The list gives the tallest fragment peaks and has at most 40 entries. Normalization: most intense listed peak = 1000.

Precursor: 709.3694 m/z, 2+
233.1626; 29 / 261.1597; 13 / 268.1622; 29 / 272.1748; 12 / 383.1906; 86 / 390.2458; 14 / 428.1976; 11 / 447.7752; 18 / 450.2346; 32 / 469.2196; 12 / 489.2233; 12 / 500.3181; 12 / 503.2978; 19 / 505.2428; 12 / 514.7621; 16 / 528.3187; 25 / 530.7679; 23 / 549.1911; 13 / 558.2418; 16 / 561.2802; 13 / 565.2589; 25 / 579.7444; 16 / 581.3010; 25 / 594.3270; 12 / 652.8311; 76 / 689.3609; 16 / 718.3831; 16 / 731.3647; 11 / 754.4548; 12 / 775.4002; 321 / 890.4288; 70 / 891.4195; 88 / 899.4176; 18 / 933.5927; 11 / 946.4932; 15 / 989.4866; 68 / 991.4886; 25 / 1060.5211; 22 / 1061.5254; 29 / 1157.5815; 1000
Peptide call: IFPAVDPLDSTSR, 99%
Elemental formula: C63H100N16O21
Monoisotopic mass: 1416.7249 Da
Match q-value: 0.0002
Protein: ATP synthase subunit beta (atpD, Q9A2V9)
Protein's organism: Caulobacter vibrioides
Order not shown by the fragments: P7-L8, S10-R13
Identified fragments:
233.1626; 29 = a2 / 261.1597; 13 = b2 / 268.1622; 29 = n/a / 272.1748; 12 = n/a / 383.1906; 86 = internal-PAVD / 390.2458; 14 = n/a / 428.1976; 11 = n/a / 447.7752; 18 = n/a / 450.2346; 32 = y4 / 469.2196; 12 = n/a / 489.2233; 12 = n/a / 500.3181; 12 = n/a / 503.2978; 19 = n/a / 505.2428; 12 = n/a / 514.7621; 16 = n/a / 528.3187; 25 = b5 / 530.7679; 23 = y10^2 / 549.1911; 13 = n/a / 558.2418; 16 = n/a / 561.2802; 13 = n/a / 565.2589; 25 = y5 / 579.7444; 16 = n/a / 581.3010; 25 = n/a / 594.3270; 12 = n/a / 652.8311; 76 = y12^2 / 689.3609; 16 = n/a / 718.3831; 16 = n/a / 731.3647; 11 = n/a / 754.4548; 12 = n/a / 775.4002; 321 = y7 / 890.4288; 70 = y8 / 891.4195; 88 = n/a / 899.4176; 18 = n/a / 933.5927; 11 = n/a / 946.4932; 15 = n/a / 989.4866; 68 = y9 / 991.4886; 25 = n/a / 1060.5211; 22 = y10 / 1061.5254; 29 = y10 isotope / 1157.5815; 1000 = y11

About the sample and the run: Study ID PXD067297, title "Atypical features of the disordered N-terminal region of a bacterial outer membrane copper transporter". The biological material was derived from Caulobacter vibrioides NA1000. Conditions of this sample: strain: NA1000; medium: PYE. Digestion was done with trypsin. MS/MS acquired on timsTOF Pro.